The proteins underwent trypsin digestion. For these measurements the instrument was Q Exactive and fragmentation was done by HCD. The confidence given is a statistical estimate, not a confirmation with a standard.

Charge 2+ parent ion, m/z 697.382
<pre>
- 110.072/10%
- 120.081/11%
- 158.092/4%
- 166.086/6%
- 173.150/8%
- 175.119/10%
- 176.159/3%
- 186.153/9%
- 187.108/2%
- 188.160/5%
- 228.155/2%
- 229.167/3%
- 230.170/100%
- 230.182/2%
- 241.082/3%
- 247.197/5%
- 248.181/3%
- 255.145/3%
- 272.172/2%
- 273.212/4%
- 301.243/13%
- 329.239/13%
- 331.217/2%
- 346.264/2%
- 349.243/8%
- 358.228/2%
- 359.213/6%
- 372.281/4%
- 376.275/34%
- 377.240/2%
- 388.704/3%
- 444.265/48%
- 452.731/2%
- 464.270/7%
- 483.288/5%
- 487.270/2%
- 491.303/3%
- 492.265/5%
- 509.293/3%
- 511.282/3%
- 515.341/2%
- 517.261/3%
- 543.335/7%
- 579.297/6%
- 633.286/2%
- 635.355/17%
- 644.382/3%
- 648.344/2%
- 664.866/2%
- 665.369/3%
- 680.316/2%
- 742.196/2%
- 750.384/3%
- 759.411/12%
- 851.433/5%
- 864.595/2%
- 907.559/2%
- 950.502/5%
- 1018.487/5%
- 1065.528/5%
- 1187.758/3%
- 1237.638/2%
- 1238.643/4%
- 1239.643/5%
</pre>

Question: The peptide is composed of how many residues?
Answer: Residues: 9.

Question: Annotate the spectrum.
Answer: [(376.275, "y1 +K[+229.1629]"), (491.303, "y2 +D"), (635.355, "y4 +GS"), (750.384, "y5 +D"), (851.433, "y6 +T"), (950.502, "y7 +V"), (1065.528, "y8 +D"), (329.239, "b1 +[+229.1629]-V"), (444.265, "b2 +D"), (543.335, "b3 +V"), (644.382, "b4 +T"), (759.411, "b5 +D"), (1018.487, "b8 +GSD"), (301.243, "a1"), (515.341, "a3"), (230.170, "intact tag")]

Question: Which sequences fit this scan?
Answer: [+229.1629]-VDVTDGSDK[+229.1629]
ID confidence: secure

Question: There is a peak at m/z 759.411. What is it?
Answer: The peak at m/z 759.411 is the ion b5, which here means the first 5 residues (VDVTD), charge 1+.

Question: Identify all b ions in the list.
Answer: b1, b2, b3, b4, b5 and b8.

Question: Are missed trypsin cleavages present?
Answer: It has none.